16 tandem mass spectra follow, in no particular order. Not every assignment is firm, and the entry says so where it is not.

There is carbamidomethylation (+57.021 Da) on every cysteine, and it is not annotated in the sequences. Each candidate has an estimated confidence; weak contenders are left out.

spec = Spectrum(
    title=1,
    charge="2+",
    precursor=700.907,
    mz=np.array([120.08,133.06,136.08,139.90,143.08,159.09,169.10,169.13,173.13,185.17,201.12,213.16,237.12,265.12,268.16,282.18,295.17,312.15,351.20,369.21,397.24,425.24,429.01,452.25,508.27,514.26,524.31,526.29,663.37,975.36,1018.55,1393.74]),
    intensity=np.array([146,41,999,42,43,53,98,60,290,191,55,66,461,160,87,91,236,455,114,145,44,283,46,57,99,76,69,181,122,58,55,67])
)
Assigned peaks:
295.17	y2
663.37	y6
213.16	b2
524.31	b5
185.17	a2
268.16	PGI internal
312.15	PVD internal
369.21	ITPG internal
425.24	IPVD internal
526.29	PVDIT internal
136.08	imm Y
Top candidate: VIPVDITPGITYL
Certainty: good
Modifications: none
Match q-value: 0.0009
Order not fixed by the main ion series: V1-I2, P3-D5, I6-T7, P8-T11, Y12-L13

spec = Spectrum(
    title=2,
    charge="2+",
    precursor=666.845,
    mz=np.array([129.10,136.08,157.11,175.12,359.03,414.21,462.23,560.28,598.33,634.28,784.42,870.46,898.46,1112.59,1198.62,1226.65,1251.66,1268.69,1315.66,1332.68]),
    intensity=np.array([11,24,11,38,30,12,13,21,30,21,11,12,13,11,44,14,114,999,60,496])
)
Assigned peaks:
175.12	y1
560.28	y9^2
414.21	b4
598.33	b6
784.42	b7
898.46	b8
157.11	y1-H2O
1112.59	y10-CH4SO
870.46	a8
1332.68	precursor
Top candidate: RGAEALWNM(+15.99)LR
Certainty: good
Modifications: oxidation on M9
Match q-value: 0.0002
Order not fixed by the main ion series: R1-G2, A3-E4, A5-L6, M9-L10

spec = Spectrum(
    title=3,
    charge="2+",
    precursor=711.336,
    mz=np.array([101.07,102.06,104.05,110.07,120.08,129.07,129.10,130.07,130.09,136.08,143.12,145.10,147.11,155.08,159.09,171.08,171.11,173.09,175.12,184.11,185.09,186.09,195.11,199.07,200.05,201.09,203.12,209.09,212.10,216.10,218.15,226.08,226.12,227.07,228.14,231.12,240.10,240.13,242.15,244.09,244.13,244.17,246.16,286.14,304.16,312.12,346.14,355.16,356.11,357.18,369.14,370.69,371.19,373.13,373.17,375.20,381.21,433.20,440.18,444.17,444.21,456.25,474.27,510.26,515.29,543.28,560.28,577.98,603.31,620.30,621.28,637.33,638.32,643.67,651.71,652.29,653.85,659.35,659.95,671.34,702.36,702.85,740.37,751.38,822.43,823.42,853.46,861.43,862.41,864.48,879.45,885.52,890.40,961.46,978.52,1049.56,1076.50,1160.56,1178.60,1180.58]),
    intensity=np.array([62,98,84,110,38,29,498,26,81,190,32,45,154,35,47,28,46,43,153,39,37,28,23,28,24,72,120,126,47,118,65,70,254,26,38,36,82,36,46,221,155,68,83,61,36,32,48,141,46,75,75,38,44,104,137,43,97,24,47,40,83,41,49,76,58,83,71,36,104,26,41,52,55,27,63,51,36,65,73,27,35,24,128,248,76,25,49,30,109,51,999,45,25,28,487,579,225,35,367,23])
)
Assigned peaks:
175.12	y1
304.16	y2
433.20	y3
603.31	y5
740.37	y6
370.69	y6^2
853.46	y7
240.10	b2
369.14	b3
440.18	b4
890.40	b8
212.10	a2
862.41	a8
101.07	imm Q
102.06	imm E
110.07	imm H
Top candidate: (-17.03)-QQEAELHAVEER
Certainty: good
Modifications: cyclisation to pyroglutamate on the N-terminus
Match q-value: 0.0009
Order not fixed by the main ion series: Q1-Q2
Further peaks fit a co-eluting peptide: NEEAVQNYVEAR, 2+, precursor 711.34. Ions: b2 244.09, y2 246.16, b3 373.13, y3 375.20, y4 474.27, y5 637.33

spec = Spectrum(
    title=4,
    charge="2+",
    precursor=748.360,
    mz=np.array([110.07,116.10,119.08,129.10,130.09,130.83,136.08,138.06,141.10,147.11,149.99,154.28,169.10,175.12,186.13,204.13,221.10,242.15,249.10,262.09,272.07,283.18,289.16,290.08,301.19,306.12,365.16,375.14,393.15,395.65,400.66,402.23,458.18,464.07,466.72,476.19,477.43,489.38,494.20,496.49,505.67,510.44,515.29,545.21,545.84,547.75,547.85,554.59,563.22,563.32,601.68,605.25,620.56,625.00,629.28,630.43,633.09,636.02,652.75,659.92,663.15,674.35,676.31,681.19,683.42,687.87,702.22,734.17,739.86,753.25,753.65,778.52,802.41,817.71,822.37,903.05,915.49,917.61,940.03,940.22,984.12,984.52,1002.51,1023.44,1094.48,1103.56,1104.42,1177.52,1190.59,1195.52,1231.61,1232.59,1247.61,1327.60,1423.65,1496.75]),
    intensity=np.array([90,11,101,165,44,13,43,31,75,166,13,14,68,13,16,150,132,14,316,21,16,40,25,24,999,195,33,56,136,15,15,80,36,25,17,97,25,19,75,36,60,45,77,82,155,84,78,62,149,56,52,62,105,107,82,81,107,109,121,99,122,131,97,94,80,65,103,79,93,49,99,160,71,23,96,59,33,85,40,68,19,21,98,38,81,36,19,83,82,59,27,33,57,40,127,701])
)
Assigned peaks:
147.11	y1
204.13	y2
301.19	y3
402.23	y4
674.35	y7
802.41	y8
915.49	y9
1002.51	y10
1103.56	y11
1190.59	y12
1247.61	y13
249.10	b2
306.12	b3
393.15	b4
494.20	b5
822.37	b8
1023.44	b10
1094.48	b11
547.75	b11^2
1195.52	b12
129.10	y1-H2O
130.09	y1-NH3
186.13	y2-H2O
283.18	y3-H2O
984.52	y10-H2O
375.14	b4-H2O
476.19	b5-H2O
563.22	b6-H2O
676.31	b7-H2O
1177.52	b12-H2O
221.10	a2
365.16	a4
739.86	precursor-NH3^2
242.15	LQ internal
110.07	imm H
Top candidate: (-17.03)-QHGSTSLQSNATPGK
Certainty: firm
Modifications: cyclisation to pyroglutamate on the N-terminus
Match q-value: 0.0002
Order not fixed by the main ion series: Q1-H2, S9-N10

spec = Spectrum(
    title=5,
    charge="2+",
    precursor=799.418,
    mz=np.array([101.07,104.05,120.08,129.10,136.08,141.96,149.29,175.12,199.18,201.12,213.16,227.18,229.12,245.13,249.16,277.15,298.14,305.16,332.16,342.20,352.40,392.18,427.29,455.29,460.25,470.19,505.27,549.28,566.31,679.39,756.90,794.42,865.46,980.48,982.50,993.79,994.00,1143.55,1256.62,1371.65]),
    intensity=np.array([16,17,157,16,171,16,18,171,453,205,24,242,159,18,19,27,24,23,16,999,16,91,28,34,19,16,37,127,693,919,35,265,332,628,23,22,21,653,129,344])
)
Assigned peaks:
175.12	y1
566.31	y4
679.39	y5
794.42	y6
865.46	y7
980.48	y8
1143.55	y9
1371.65	y11
227.18	b2
342.20	b3
455.29	b4
305.16	y2-NH3
549.28	y4-NH3
199.18	a2
427.29	a4
201.12	LD-CO internal
229.12	LD internal
245.13	PF internal
249.16	LY-CO internal
277.15	LY internal
392.18	DLY internal
505.27	LDLY internal
120.08	imm F
136.08	imm Y
Top candidate: LLDLYDADIPFFR
Certainty: firm
Modifications: none
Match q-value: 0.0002
Order not fixed by the main ion series: P10-F12

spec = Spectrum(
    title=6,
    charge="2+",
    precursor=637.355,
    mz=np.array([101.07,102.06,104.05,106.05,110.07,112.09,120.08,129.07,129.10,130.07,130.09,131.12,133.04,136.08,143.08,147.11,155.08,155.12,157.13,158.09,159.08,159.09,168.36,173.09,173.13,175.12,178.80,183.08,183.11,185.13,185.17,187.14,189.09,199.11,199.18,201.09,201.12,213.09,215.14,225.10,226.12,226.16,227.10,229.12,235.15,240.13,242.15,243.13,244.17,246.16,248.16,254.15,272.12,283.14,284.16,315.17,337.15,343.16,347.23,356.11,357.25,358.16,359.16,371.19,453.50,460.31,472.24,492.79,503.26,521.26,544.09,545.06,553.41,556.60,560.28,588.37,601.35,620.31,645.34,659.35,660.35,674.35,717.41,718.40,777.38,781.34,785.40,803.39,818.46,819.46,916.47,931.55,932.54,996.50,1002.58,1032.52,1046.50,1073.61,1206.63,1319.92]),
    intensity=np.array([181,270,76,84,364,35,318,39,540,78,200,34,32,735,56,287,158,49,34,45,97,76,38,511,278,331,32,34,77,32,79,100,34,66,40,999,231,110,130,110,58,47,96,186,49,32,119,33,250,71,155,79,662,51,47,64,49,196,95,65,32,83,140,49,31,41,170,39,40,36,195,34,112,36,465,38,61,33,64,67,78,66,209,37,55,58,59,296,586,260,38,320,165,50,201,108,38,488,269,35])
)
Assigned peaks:
147.11	y1
248.16	y2
347.23	y3
460.31	y4
588.37	y5
717.41	y6
818.46	y7
931.55	y8
1002.58	y9
1073.61	y10
201.09	b2
272.12	b3
343.16	b4
129.10	y1-H2O
130.09	y1-NH3
492.79	y9-H2O^2
183.08	b2-H2O
173.09	a2
315.17	a4
359.16	TEQ internal
371.19	EQI internal
472.24	LTEQ internal
101.07	imm Q
102.06	imm E
Top candidate: AEAALTEQIVTK
Certainty: firm
Modifications: none
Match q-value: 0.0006
Order not fixed by the main ion series: A1-E2

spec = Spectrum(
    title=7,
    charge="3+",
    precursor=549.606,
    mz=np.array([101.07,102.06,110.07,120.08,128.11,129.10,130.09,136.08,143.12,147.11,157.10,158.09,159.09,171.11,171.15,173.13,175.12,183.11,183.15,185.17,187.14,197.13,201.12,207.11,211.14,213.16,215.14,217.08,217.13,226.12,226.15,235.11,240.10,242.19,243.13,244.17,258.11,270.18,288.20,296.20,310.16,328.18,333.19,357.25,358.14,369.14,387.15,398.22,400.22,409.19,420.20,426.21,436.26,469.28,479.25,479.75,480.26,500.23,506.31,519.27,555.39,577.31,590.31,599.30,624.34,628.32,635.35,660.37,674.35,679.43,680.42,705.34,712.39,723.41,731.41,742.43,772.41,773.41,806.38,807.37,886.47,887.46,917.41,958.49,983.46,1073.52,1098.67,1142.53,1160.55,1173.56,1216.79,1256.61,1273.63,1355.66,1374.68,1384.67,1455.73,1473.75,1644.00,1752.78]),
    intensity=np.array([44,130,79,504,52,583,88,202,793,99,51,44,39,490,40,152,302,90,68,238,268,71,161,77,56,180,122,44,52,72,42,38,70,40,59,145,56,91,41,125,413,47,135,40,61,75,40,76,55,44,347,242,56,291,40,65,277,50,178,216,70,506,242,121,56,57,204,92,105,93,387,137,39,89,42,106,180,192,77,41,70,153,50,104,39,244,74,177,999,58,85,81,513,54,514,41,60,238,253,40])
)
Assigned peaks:
175.12	y1
420.20	y3
519.27	y4
590.31	y5
705.34	y6
806.38	y7
213.16	b2
599.30	b5
712.39	b6
158.09	y1-NH3
917.41	y8-H2O
185.17	a2
101.07	imm Q
102.06	imm E
Top candidate: VIEQELETDAVMNR
Certainty: good
Modifications: none
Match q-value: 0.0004
Order not fixed by the main ion series: V1-I2, E3-E5, M12-N13

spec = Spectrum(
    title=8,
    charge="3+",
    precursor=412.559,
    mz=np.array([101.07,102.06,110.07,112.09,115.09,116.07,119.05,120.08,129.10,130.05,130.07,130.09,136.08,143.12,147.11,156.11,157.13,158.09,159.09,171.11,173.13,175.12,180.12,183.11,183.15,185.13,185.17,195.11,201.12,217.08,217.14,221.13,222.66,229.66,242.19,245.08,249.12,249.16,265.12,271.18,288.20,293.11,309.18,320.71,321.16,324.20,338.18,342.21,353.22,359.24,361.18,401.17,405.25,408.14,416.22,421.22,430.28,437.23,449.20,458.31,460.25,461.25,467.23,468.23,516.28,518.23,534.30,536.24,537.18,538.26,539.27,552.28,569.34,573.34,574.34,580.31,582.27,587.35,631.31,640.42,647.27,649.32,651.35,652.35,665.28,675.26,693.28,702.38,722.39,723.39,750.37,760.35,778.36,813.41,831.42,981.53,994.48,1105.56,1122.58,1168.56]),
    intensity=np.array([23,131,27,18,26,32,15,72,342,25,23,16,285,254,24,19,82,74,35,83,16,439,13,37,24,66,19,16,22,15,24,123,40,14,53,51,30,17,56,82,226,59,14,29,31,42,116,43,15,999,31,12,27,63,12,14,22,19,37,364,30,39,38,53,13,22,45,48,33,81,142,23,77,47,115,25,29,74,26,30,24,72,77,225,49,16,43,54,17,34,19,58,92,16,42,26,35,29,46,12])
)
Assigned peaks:
175.12	y1
587.35	y5
702.38	y6
831.42	y7
416.22	y7^2
405.25	b3
534.30	b4
649.32	b5
158.09	y1-NH3
569.34	y5-H2O
813.41	y7-H2O
516.28	b4-H2O
631.31	b5-H2O
102.06	imm E
112.09	imm R-NH3
136.08	imm Y
Top candidate: KYLEDVLAER
Certainty: good
Modifications: none
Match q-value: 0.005
Order not fixed by the main ion series: K1-L3, V6-E9

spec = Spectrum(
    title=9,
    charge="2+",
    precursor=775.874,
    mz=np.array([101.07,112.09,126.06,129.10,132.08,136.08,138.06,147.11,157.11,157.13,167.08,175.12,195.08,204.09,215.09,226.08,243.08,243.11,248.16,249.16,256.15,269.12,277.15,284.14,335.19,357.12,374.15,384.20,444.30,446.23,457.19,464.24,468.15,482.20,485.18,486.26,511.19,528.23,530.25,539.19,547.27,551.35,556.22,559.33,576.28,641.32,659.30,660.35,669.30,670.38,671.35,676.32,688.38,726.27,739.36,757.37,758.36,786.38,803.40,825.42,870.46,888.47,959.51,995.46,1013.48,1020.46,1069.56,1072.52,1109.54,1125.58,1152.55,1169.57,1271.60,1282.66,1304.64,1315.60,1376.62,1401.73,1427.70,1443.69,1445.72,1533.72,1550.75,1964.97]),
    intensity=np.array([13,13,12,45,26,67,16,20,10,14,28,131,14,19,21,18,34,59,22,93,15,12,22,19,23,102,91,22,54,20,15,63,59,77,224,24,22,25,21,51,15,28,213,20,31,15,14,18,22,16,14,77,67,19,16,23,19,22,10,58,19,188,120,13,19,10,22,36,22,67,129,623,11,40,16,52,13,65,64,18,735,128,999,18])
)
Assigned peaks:
175.12	y1
1020.46	b8
1376.62	b11
157.11	y1-H2O
269.12	b2-NH3
1550.75	precursor
101.07	imm Q
112.09	imm R-NH3
136.08	imm Y
Top candidate: REEEAYLEQVER
Certainty: tentative

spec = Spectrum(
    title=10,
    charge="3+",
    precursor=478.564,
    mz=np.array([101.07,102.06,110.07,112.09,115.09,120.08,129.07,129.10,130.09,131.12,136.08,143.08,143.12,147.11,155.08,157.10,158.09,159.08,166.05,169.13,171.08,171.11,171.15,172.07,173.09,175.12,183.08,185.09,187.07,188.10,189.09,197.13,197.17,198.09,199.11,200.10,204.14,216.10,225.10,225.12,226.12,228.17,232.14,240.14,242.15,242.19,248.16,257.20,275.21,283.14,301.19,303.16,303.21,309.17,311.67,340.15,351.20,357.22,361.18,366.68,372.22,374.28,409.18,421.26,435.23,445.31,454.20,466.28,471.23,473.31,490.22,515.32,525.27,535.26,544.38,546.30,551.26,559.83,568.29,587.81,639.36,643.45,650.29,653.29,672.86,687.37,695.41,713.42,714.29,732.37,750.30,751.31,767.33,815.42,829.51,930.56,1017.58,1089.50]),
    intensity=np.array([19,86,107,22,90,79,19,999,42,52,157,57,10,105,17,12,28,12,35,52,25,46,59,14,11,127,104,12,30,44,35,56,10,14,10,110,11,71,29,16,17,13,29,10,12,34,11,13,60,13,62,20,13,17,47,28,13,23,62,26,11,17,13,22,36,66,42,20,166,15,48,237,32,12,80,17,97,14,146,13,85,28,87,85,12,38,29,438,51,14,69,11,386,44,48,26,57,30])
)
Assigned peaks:
175.12	y1
232.14	y2
361.18	y3
490.22	y4
653.29	y5
767.33	y6
172.07	b2
471.23	b5
568.29	b6
158.09	y1-NH3
750.30	y6-NH3
283.14	b3-NH3
454.20	b5-NH3
551.26	b6-NH3
102.06	imm E
112.09	imm R-NH3
136.08	imm Y
Top candidate: GNKGNPVNYEEGR
Certainty: firm
Modifications: none
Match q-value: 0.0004
Order not fixed by the main ion series: G1-N2, K3-N5

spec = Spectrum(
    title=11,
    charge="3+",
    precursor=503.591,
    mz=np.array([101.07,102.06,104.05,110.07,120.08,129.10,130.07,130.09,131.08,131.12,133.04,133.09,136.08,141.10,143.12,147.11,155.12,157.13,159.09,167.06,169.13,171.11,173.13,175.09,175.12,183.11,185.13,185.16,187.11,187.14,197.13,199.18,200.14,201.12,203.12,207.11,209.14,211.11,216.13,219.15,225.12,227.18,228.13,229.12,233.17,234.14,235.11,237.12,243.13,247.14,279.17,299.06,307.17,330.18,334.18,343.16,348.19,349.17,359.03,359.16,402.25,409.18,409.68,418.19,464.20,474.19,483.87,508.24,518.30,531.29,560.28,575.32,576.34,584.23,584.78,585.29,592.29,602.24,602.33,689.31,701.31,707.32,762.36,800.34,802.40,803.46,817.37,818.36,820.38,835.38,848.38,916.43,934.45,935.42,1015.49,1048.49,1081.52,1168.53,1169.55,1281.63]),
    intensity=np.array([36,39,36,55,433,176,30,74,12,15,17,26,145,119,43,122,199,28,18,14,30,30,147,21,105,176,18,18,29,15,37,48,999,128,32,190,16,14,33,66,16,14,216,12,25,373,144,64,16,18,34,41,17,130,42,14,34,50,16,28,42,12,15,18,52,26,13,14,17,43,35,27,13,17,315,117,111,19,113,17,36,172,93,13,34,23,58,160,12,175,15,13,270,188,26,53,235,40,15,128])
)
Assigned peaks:
147.11	y1
234.14	y2
349.17	y3
175.09	y3^2
464.20	y4
592.29	y5
707.32	y6
835.38	y7
418.19	y7^2
934.45	y8
1081.52	y9
584.78	y10^2
1281.63	y11
228.13	b2
575.32	b5
129.10	y1-H2O
130.09	y1-NH3
216.13	y2-H2O
689.31	y6-H2O
817.37	y7-H2O
818.36	y7-NH3
409.18	y7-H2O^2
409.68	y7-NH3^2
916.43	y8-H2O
211.11	b2-NH3
200.14	a2
173.13	IS-CO internal
183.11	IS-H2O internal
199.18	II-CO internal
201.12	IS internal
207.11	SF-CO internal
219.15	FV-CO internal
227.18	II internal
235.11	SF internal
247.14	FV internal
330.18	ISF-H2O internal
334.18	SFV internal
343.16	VQD internal
348.19	ISF internal
359.16	DKD internal
101.07	imm Q
120.08	imm F
Top candidate: NIISFVQDKDDSK
Certainty: firm
Modifications: none
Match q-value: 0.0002
Order not fixed by the main ion series: N1-I2

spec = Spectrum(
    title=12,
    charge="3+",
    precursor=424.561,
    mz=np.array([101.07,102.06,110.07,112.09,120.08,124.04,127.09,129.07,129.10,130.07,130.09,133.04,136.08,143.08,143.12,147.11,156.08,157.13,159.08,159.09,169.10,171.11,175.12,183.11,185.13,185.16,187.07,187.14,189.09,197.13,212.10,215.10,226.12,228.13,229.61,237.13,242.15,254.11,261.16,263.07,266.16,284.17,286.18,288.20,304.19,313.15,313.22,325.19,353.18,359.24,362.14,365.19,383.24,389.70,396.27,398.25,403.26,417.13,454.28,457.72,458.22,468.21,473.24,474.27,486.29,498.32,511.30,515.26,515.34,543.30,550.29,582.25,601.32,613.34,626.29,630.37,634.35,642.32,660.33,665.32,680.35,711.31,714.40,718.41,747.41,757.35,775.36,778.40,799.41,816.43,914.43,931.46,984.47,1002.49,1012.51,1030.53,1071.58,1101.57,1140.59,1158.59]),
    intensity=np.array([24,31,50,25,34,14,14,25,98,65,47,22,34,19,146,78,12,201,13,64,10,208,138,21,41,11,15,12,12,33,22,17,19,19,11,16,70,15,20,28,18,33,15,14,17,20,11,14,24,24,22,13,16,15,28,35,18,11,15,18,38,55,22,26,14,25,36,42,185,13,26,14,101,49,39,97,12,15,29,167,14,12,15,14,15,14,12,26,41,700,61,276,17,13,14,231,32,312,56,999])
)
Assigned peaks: no assignments
Top candidate: no peptide assigned

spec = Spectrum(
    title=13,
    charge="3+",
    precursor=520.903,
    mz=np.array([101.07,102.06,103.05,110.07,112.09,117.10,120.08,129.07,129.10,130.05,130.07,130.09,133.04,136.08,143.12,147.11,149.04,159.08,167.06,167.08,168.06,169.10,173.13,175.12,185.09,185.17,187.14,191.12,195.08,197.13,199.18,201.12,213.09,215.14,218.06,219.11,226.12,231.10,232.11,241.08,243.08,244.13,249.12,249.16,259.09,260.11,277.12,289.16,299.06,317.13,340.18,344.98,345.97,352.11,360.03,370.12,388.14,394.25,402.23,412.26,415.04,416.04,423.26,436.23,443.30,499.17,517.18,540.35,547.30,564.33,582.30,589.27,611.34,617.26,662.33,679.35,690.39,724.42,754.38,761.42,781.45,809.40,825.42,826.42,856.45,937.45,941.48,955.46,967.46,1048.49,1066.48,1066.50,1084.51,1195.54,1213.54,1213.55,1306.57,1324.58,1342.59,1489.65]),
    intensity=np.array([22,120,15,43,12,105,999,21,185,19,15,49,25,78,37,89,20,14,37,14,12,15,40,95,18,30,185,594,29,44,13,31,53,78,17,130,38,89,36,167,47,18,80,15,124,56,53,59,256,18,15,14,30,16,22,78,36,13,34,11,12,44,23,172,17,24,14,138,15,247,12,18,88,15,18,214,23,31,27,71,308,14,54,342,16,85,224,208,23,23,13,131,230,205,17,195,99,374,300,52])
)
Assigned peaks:
175.12	y1
289.16	y2
436.23	y3
564.33	y4
679.35	y5
340.18	y5^2
826.42	y6
955.46	y7
1084.51	y8
1213.55	y9
1342.59	y10
1489.65	y11
219.11	b2
547.30	y4-NH3
662.33	y5-NH3
809.40	y6-NH3
937.45	y7-H2O
1066.50	y8-H2O
1195.54	y9-H2O
1324.58	y10-H2O
191.12	a2
231.10	EE-CO internal
241.08	EE-H2O internal
244.13	DK internal
249.12	FE-CO internal
259.09	EE internal
277.12	FE internal
370.12	EEE-H2O internal
388.14	EEE internal
102.06	imm E
112.09	imm R-NH3
120.08	imm F
Top candidate: AFEEEEFDKFNR
Certainty: firm
Modifications: none
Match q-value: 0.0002
Order not fixed by the main ion series: none

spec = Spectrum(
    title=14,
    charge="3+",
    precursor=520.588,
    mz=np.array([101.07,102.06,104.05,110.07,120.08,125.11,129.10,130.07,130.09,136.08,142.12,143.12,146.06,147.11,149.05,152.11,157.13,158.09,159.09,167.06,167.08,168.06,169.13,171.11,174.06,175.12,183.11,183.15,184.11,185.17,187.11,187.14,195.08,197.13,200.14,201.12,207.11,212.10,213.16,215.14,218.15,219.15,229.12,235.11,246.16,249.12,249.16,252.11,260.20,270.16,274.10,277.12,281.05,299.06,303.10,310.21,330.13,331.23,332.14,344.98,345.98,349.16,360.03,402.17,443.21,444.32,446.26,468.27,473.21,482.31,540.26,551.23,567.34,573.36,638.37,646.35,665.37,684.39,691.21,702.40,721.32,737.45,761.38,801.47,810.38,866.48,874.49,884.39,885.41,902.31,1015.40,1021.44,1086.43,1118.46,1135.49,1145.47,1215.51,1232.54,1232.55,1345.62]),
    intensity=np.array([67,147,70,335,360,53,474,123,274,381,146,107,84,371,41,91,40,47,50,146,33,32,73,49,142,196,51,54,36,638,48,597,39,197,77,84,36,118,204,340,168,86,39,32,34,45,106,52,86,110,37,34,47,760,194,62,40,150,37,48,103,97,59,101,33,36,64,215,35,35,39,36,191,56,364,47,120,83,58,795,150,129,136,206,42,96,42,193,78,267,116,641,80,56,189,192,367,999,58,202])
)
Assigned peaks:
147.11	y1
218.15	y2
331.23	y3
446.26	y4
721.32	y6
884.39	y7
1021.44	y8
1135.49	y9
1232.54	y10
1345.62	y11
215.14	b2
129.10	y1-H2O
130.09	y1-NH3
200.14	y2-H2O
201.12	y2-NH3
1118.46	y9-NH3
1215.51	y10-NH3
197.13	b2-H2O
310.21	b3-H2O
187.14	a2
349.16	PNH internal
110.07	imm H
136.08	imm Y
Top candidate: LTIPNHYCDDLAK
Certainty: firm
Modifications: only the fixed ones
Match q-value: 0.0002
Order not fixed by the main ion series: L1-T2, C8-D9

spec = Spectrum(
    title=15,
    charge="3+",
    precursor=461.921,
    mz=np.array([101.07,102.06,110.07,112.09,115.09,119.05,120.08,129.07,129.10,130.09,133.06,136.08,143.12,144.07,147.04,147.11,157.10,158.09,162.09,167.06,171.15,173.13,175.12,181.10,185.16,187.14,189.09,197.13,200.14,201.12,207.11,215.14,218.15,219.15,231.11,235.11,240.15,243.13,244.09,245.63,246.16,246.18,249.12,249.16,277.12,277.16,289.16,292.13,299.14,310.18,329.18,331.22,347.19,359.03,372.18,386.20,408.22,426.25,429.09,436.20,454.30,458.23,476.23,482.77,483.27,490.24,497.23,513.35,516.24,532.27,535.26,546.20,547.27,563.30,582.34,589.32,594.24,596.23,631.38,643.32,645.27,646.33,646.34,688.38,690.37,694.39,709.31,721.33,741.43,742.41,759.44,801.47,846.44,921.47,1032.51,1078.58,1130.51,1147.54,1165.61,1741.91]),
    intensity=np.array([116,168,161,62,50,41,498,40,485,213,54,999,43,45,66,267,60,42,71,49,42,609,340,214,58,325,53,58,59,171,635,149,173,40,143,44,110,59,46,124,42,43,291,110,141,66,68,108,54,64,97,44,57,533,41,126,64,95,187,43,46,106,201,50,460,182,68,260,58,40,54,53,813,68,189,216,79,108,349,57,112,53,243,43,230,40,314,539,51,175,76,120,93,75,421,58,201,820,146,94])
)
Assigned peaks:
147.11	y1
218.15	y2
347.19	y3
476.23	y4
589.32	y5
690.37	y6
694.39	b6
129.10	y1-H2O
130.09	y1-NH3
200.14	y2-H2O
201.12	y2-NH3
329.18	y3-H2O
458.23	y4-H2O
563.30	b5-H2O
102.06	imm E
110.07	imm H
Top candidate: KHEVSLTLEEAK
Certainty: good
Modifications: none
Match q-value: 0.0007
Order not fixed by the main ion series: K1-L6

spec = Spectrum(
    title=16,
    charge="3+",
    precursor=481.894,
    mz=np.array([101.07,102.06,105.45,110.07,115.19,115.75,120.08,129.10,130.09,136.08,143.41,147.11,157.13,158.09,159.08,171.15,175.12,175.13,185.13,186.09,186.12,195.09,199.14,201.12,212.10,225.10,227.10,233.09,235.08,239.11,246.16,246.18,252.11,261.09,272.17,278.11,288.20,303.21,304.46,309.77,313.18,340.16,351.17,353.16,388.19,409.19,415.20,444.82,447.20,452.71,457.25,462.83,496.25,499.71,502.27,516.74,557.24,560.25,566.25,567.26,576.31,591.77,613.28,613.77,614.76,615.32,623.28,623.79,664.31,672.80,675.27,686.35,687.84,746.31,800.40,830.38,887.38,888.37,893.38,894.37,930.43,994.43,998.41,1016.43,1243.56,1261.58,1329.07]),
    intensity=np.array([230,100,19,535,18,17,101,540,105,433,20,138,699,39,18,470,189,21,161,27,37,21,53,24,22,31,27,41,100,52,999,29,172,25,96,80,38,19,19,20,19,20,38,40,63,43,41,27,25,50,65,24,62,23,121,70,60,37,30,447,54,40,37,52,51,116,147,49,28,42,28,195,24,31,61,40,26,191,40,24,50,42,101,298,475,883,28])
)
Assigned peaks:
147.11	y1
560.25	y4
675.27	y5
746.31	y6
893.38	y7
447.20	y7^2
994.43	y8
566.25	y9^2
623.28	y10^2
672.80	y11^2
199.14	b2
313.18	b3
129.10	y1-H2O
130.09	y1-NH3
496.25	y4-CH4SO
415.20	y7-CH4SO^2
930.43	y8-CH4SO
557.24	y9-H2O^2
614.76	y10-NH3^2
171.15	a2
102.06	imm E
110.07	imm H
120.08	imm F
Top candidate: VVNHTFADM(+15.99)HEK
Certainty: firm
Modifications: oxidation on M9
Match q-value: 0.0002
Order not fixed by the main ion series: M9-E11

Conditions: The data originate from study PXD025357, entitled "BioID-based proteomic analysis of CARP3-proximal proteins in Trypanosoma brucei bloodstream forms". The sample material stems from Trypanosoma brucei. BioID streptavidin enrichment; short SDS-PAGE single band, reduction, alkylation, in-gel trypsin digest; nanoLC C18 108 min gradient on Q Exactive, positive mode, top-12 data-dependent HCD. Proteins were digested with trypsin. MS instrument: Q Exactive. Fragment m/z values are singly charged equivalents where a charge could be assigned, and as recorded otherwise.